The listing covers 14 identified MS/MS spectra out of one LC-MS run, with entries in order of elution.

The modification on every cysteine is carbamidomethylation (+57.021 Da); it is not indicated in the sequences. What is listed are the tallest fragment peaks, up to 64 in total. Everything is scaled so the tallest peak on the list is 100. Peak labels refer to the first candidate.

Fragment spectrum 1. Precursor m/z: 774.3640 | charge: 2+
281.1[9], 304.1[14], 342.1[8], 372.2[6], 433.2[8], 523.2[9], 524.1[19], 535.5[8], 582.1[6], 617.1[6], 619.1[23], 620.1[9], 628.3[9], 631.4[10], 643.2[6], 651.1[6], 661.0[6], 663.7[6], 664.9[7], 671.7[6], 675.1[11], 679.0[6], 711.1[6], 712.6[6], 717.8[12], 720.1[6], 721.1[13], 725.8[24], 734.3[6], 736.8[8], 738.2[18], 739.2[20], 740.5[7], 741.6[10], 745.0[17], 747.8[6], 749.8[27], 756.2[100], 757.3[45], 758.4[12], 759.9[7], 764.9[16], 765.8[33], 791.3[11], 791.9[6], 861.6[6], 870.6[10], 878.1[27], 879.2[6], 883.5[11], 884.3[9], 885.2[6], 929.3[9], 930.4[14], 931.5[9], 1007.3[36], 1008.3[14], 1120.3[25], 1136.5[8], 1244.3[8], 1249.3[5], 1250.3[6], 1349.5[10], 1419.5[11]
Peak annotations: y2 +ER (304.1) | y3 +E (433.2) | y5 +GE (619.1) | y6 +D (734.3) | y7 +G (791.3) | y8 +S (878.1) | y9 +E (1007.3) | y10 +I (1120.3) | y13 +AVE (1419.5) | b9 (929.3) | b3-H2O (281.1) | b5-H2O (523.2) | b5-NH3 (524.1) | b7-H2O (739.2) | y5 M+1 (620.1) | y8 M+1 (879.2) | y9 M+1 (1008.3)
Proposed peptides:
1. KAVEIESGDGEEER (0.99)
Order not fixed by the main ion series: A2-E4, G10-E11, E13-R14

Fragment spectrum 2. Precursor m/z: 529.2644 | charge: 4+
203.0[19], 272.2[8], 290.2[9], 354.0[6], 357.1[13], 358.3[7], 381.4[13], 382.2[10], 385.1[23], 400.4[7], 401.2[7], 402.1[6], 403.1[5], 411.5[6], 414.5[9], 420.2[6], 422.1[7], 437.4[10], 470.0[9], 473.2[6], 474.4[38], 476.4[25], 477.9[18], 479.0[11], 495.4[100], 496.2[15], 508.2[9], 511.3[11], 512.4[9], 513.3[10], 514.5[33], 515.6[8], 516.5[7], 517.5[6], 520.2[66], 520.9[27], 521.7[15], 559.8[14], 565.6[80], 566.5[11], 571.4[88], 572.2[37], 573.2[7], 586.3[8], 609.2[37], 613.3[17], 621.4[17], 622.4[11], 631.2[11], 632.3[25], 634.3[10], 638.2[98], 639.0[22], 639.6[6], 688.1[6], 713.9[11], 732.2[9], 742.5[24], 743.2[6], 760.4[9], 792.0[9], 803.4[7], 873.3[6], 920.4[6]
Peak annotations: y7 (803.4) | y11^2 (621.4) | y13^2 +NA (713.9) | y13^3 (476.4) | y14^2 +G (742.5) | y14^3 (495.4) | y15^2 +V (792.0) | y16^3 +E (571.4) | y17^3 +L (609.2) | y18^3 +S (638.2) | b2 +SD (203.0) | b3 +S (290.2) | b6 +LEV (631.2) | b9 +GNA (873.3) | b18^2 (920.4) | b3-H2O (272.2) | b4-H2O (385.1) | b6-H2O (613.3) | b10-H2O^2 (477.9)
Proposed peptides:
1. SDSLEVGNAVNPKPSDNDKK (0.99)
Order not fixed by the main ion series: S1-D2, N8-A9, V10-K13, P14-D18

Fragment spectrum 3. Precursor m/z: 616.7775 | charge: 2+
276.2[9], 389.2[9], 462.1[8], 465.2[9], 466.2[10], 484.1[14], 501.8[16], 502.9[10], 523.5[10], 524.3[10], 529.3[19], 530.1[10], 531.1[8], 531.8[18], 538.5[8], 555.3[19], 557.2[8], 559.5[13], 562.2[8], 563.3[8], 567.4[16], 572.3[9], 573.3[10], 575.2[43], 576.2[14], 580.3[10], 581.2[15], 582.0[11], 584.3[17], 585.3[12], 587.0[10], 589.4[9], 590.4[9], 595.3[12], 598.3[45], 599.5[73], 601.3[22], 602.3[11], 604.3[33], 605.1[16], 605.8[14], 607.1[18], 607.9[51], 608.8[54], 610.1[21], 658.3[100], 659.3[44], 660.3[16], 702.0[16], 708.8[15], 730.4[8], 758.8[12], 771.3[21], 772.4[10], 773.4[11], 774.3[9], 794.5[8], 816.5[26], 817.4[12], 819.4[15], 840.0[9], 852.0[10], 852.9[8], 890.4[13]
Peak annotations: y2 +EK (276.2) | y5 +PEV (601.3) | y6 +G (658.3) | y7 +I (771.3) | b4 (462.1) | b5 +I (575.2) | b5-H2O (557.2) | precursor-H2O^2 (607.9) | b5 M+1 (576.2) | y5 M+1 (602.3) | y6 M+1 (659.3) | y7 M+1 (772.4)
Proposed peptides:
1. ADDCIGPEVEK (0.99)
Order not fixed by the main ion series: A1-C4, P7-V9, E10-K11

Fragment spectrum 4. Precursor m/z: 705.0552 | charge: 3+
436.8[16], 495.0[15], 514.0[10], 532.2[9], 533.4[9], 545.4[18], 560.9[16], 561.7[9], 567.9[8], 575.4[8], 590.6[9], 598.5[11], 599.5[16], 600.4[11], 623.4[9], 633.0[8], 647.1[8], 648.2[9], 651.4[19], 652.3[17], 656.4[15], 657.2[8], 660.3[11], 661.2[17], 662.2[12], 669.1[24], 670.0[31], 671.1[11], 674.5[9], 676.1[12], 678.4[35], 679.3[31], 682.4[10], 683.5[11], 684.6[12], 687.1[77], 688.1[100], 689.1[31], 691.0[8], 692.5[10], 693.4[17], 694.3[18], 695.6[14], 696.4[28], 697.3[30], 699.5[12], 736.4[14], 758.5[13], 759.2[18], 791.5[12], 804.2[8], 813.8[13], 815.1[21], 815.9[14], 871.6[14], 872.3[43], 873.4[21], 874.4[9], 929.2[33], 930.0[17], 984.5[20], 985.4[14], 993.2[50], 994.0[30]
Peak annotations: y4 (532.2) | y7 +PKD (872.3) | y12^2 (651.4) | y15^2 +IIT (815.1) | y16^2 +I (871.6) | y17^2 +D (929.2) | y18^2 +Q (993.2) | b5 (598.5) | b13^2 (670.0) | b15^2 +KD (791.5) | y7 M+1 (873.4)
Proposed peptides:
1. KQDIIITGASTLPKDEVER (0.99)
Order not fixed by the main ion series: I6-T7, G8-L12, K14-D15, E16-R19

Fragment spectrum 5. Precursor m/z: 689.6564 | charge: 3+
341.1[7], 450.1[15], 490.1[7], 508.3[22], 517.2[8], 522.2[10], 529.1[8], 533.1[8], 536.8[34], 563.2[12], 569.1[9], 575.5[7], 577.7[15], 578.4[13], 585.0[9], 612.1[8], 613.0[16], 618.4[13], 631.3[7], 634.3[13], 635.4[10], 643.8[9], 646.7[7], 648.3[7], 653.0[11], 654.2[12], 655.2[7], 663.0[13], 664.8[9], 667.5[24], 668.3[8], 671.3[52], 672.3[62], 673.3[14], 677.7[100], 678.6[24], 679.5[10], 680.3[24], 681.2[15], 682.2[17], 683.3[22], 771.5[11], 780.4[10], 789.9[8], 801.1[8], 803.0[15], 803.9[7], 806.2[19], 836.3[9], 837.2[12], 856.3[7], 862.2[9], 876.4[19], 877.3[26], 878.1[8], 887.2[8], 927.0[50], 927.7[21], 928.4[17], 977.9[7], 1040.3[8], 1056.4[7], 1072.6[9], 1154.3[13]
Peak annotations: y4 (508.3) | y5 +Y (671.3) | y13^2 (803.0) | y14^2 +F (876.4) | y15^2 +T (927.0) | b11^2 (634.3) | b13^2 +EY (780.4) | b13-H2O^2 (771.5) | y11-NH3^2 or y11-H2O^2 (672.3)
Proposed peptides:
1. LTTFEDSEKESEYGYIR (0.99)
Order not fixed by the main ion series: L1-T2, E5-S11, G14-R17

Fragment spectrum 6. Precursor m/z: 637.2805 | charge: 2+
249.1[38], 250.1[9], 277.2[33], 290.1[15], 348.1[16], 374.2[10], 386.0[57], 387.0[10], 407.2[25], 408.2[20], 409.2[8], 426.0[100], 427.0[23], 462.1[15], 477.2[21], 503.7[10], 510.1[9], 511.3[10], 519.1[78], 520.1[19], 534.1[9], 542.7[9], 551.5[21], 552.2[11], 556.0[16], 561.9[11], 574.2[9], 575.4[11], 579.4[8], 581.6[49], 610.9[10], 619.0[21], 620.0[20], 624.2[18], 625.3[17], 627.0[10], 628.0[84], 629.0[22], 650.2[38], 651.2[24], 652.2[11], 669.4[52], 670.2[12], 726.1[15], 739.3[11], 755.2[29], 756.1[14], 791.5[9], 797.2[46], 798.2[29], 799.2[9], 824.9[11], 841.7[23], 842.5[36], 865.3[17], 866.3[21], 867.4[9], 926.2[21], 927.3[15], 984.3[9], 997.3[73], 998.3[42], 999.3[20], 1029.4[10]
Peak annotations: y2 +DR (290.1) | y4 +GD (462.1) | y5 +G (519.1) | y6 +M (650.2) | y7 +F (797.2) | y8 +E (926.2) | y9 +A (997.3) | b2 +YL (277.2) | b3 +A (348.1) | b4 +E (477.2) | b5 +F (624.2) | b6 +M (755.2) | b9 +GGD (984.3) | a2 (249.1) | precursor-H2O^2 (628.0) | y5 M+1 (520.1) | b6 M+1 (756.1) | y7 M+1 (798.2) | y8 M+1 (927.3) | y9 M+1 (998.3)
Proposed peptides:
1. YLAEFMGGDDR (0.99)
Order not fixed by the main ion series: Y1-L2, G8-D9, D10-R11

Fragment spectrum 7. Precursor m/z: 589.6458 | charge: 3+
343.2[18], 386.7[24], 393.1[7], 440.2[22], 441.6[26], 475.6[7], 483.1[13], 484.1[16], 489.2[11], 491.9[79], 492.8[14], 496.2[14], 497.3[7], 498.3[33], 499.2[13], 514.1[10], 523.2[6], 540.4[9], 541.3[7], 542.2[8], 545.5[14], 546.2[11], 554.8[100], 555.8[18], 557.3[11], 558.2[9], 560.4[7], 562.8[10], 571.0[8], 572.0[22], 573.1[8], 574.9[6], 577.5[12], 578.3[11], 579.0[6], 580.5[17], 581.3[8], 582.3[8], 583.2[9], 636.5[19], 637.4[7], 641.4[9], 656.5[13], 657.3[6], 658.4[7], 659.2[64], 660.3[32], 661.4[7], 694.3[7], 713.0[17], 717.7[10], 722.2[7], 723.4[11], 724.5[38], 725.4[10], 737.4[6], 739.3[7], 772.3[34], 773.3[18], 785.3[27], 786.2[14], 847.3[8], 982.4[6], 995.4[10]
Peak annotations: y4 (496.2) | y5 +Y (659.2) | y6 +L (772.3) | y6^2 (386.7) | y8 +PL (982.4) | y8^2 (491.9) | y12^2 (713.0) | b3 +KLT (343.2) | b4 +P (440.2) | b5 +T (541.3) | b7 +DE (785.3) | b7^2 (393.1) | b8^2 +P (441.6) | b9 +L (995.4) | b9^2 (498.3) | b10^2 +L (554.8) | b11^2 +Y (636.5) | b12^2 +D (694.3) | b13^2 +S (737.4) | b9-H2O^2 (489.2) | y5 M+1 (660.3) | y6 M+1 (773.3) | b7 M+1 (786.2)
Proposed peptides:
1. KLTPTDEPLLYDSFK (0.99)
Order not fixed by the main ion series: K1-T3, D6-E7, F14-K15

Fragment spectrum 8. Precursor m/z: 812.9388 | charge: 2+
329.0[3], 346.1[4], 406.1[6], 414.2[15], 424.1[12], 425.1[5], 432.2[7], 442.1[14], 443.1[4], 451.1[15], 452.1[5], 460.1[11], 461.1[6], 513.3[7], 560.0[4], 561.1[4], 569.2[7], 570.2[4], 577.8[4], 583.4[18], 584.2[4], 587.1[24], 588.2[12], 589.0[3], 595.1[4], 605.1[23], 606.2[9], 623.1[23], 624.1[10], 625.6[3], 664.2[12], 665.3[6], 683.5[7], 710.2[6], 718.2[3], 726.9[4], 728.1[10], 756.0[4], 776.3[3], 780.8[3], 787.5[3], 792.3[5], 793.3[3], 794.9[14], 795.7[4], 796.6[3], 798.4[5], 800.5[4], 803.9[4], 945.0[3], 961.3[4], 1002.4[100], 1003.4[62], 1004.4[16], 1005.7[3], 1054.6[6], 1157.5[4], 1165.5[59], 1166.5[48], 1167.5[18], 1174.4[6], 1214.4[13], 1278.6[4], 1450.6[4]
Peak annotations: y3 +YIR (451.1) | y5 +NV (664.2) | y6 +Q (792.3) | y8 +PL (1002.4) | y9 +Y (1165.5) | y9^2 (583.4) | y10 +I (1278.6) | y12^2 +SS (726.9) | b5 (460.1) | b6 +Y (623.1) | b9 +PLQ (961.3) | b11 +NV (1174.4) | b13 +YI (1450.6) | b4-H2O (329.0) | b5-H2O (442.1) | b6-H2O (605.1) | b11-NH3 (1157.5) | a5 (432.2) | a6 (595.1) | precursor-H2O^2 (803.9) | y3 M+1 (452.1) | b6-H2O M+1 (606.2) | b6 M+1 (624.1) | y5 M+1 (665.3) | y6 M+1 (793.3) | y8 M+1 (1003.4) | y9 M+1 (1166.5)
Proposed peptides:
1. ATSSIYPLQNVYIR (0.99)
Order not fixed by the main ion series: A1-T2, P7-L8, N10-V11, Y12-I13

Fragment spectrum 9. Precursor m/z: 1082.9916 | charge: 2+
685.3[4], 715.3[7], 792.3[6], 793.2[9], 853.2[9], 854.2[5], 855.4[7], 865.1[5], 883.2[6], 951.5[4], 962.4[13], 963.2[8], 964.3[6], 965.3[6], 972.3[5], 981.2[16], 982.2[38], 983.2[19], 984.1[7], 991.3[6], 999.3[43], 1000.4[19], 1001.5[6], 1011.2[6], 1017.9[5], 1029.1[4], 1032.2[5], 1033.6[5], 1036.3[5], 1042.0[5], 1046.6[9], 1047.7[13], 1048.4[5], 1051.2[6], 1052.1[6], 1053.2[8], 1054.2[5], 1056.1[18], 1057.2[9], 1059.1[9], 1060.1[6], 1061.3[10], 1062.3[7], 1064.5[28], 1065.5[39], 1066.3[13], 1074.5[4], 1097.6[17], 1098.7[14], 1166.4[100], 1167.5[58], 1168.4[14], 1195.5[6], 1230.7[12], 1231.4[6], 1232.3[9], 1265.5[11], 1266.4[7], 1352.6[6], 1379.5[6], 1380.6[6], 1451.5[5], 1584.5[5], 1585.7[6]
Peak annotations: y7 (853.2) | y8 +E (982.2) | y10 +PS (1166.4) | y11 +V (1265.5) | y12 +N (1379.5) | b9 (999.3) | b8-NH3 (883.2) | b9-H2O (981.2) | y7 M+1 (854.2) | y8 M+1 (983.2) | b9 M+1 (1000.4) | y10 M+1 (1167.5) | y11 M+1 (1266.4) | y12 M+1 (1380.6)
Proposed peptides:
1. GGYFEMTNVPSESVDEIYK (0.90)
Order not fixed by the main ion series: G1-T7, P10-S11, S13-K19

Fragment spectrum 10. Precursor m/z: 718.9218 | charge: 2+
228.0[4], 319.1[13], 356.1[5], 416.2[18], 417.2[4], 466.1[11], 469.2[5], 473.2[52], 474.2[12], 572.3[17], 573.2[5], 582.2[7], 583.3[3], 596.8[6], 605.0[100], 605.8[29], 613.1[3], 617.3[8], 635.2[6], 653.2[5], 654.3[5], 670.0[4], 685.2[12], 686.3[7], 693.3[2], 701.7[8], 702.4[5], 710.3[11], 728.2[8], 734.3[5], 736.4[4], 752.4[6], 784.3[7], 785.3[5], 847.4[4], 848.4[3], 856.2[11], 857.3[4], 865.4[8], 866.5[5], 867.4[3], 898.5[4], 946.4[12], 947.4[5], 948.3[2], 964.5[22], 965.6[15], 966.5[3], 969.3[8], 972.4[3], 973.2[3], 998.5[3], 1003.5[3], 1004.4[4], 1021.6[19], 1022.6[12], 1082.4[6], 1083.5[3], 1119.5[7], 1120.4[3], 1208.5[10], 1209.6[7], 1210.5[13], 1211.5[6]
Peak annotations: y3 +DGK (319.1) | y4 +P (416.2) | y5 +G (473.2) | y6 +V (572.3) | y7 +L (685.2) | y8 +V (784.3) | y10 +TL (998.5) | y12 +PL (1208.5) | y12^2 (605.0) | b6 (653.2) | b7 +V (752.4) | b8 +L (865.4) | b9 +V (964.5) | b10 +G (1021.6) | b6-H2O (635.2) | b8-H2O (847.4) | b9-H2O (946.4) | b10-H2O (1003.5) | y4 M+1 (417.2) | y5 M+1 (474.2) | y6 M+1 (573.2) | y8 M+1 (785.3) | b8 M+1 (866.5) | b9-H2O M+1 (947.4) | b9 M+1 (965.6) | b10 M+1 (1022.6) | y12 M+1 (1209.6)
Proposed peptides:
1. EVPLTLVLVGPDGK (0.99)
Order not fixed by the main ion series: E1-V2, P3-L4, T5-L6, D12-K14

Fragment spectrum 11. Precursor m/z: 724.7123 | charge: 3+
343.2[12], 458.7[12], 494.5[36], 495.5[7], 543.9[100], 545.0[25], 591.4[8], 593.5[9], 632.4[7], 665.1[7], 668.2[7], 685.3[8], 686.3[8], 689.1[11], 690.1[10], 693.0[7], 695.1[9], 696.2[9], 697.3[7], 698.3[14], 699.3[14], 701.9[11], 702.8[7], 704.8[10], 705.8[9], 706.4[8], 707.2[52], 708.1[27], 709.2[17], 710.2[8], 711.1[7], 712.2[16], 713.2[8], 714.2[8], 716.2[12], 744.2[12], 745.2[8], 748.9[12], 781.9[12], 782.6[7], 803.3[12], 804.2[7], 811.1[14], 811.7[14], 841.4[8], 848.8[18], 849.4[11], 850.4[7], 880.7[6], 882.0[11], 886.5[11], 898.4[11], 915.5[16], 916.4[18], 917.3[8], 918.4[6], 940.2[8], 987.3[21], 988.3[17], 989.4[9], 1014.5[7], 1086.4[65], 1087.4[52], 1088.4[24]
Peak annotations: y3 +PVK (343.2) | y12^2 (593.5) | y14^2 +IA (685.3) | b7 (803.3) | b8 +I (916.4) | b9 +A (987.3) | b18^2 (915.5) | b6-H2O (714.2) | b8-H2O (898.4) | y11^2 or b10^2 (543.9) | y11 or b10 (1086.4) | b7 M+1 (804.2) | b8 M+1 (917.3)
Proposed peptides:
1. VDCPLFAIAVPGDFNGGVPVK (0.90)
Order not fixed by the main ion series: V1-A7, V10-V18, P19-K21

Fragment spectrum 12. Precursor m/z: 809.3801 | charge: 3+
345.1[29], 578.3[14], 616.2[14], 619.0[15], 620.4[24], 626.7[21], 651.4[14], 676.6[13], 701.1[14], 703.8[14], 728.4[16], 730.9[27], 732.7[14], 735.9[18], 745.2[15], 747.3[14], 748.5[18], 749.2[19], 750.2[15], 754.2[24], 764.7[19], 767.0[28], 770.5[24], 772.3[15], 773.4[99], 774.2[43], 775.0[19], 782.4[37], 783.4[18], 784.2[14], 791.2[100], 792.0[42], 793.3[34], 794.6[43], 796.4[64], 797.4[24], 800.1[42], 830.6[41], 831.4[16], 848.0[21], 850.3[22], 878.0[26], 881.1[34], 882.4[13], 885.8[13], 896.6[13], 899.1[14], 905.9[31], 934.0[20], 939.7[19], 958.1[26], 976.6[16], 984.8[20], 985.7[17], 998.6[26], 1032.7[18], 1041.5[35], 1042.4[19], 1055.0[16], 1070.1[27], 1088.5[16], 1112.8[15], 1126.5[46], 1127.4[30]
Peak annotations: y3 +GIR (345.1) | y7 (772.3) | y10 +GCV (1088.5) | y14^2 (773.4) | y15^2 +N (830.6) | y17^2 +SM (939.7) | b7 (767.0) | b8 +N (881.1) | b11^2 +PNF (620.4) | b18^2 (984.8) | b19^2 +L (1041.5) | b20^2 +G (1070.1) | b21^2 +I (1126.5) | y7-H2O (754.2) | b6-NH3 (619.0) | b7-H2O (749.2)
Proposed peptides:
1. ANEYASMNPNFVGCVENALGIR (0.90)
Order not fixed by the main ion series: A1-A5, S6-M7, P9-F11, G13-V15, E16-A18

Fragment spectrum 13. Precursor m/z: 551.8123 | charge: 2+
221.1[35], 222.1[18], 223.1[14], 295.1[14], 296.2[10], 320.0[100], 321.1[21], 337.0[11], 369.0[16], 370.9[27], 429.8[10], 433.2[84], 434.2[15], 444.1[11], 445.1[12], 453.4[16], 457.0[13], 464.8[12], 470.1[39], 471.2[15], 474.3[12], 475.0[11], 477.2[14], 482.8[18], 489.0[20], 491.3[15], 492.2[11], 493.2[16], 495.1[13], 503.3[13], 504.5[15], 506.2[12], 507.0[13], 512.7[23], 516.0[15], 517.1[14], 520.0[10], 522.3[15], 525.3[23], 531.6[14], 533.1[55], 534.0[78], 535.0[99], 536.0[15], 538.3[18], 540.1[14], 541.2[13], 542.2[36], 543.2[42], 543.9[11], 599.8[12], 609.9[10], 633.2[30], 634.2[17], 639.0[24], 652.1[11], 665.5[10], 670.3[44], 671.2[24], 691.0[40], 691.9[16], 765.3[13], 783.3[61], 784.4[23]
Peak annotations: y3 +PGF (320.0) | y4 +L (433.2) | y6 +SI (633.2) | b5 (470.1) | b7 +SI (670.3) | b8 +L (783.3) | precursor-H2O^2 (543.2) | y4 M+1 (434.2) | b5 M+1 (471.2) | b7 M+1 (671.2) | b8 M+1 (784.4)
Proposed peptides:
1. GIADLSILPGF (0.90)
Order not fixed by the main ion series: G1-L5, S6-I7, P9-F11

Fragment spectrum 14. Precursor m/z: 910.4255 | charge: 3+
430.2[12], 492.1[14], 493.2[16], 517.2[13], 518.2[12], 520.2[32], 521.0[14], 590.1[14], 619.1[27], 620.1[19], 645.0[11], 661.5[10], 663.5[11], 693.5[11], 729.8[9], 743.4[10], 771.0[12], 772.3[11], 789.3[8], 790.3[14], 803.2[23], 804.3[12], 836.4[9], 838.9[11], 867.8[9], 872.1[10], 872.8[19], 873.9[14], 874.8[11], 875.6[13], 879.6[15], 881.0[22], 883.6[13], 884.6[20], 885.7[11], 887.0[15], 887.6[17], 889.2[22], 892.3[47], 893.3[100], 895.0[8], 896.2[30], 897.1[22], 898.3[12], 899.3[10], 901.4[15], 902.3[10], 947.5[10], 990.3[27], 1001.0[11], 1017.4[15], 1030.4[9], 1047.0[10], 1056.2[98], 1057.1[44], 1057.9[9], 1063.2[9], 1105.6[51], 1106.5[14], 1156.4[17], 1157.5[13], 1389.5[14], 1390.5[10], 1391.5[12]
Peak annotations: y6 (590.1) | y8 +QA (789.3) | y10 +QL (1030.4) | y20^2 (1056.2) | y21^2 +V (1105.6) | b5 (520.2) | b6 +V (619.1) | y8-NH3 (772.3) | b8-H2O (803.2) | b5 M+1 (521.0) | b8-H2O M+1 (804.3)
Proposed peptides:
1. (pyro)-QFGGFVSDYEVAEEASQLQADLAGSK (0.90)
Order not fixed by the main ion series: Q1-F5, S7-S16, Q17-L18, Q19-A20, D21-K26

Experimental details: Peptides were produced with trypsin as the protease. The fragmentation method was CID. Low-resolution MS/MS; allow 0.5 m/z on fragment masses.